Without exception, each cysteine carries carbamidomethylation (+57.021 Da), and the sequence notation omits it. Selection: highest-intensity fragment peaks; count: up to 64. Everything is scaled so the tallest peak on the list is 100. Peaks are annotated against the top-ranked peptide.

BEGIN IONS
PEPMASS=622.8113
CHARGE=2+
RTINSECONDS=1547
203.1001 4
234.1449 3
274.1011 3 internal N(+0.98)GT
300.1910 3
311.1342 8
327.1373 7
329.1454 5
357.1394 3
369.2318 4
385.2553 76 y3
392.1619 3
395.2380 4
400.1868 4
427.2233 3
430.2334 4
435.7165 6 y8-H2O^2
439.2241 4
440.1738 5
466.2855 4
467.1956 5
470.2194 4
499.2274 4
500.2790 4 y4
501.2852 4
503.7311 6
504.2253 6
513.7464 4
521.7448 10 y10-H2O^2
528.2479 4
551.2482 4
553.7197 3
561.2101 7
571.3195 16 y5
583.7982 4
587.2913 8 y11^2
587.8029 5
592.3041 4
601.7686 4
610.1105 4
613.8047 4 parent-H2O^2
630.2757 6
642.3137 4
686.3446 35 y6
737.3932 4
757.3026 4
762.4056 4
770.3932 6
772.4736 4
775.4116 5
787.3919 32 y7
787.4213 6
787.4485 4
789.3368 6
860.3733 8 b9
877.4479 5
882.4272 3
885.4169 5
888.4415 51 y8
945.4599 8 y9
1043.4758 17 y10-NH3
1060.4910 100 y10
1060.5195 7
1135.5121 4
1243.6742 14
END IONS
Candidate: ALN(+0.98)GTTDADPIR
Reliability: 99%
PTMs: deamidation on N3 | Calculated mass: 1243.6044 Da | Bonds covered: 9 of 11 | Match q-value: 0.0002 | Organism: Caulobacter vibrioides | Precursor neutral mass: 1243.608 Da

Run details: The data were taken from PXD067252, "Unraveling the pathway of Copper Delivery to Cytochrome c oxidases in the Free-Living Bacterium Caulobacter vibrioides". The biological material was derived from Caulobacter vibrioides NA1000. Experimental condition: strain: NA1000; material: whole cells. Enzyme: trypsin. The mass spectrometer used for acquisition was timsTOF Pro.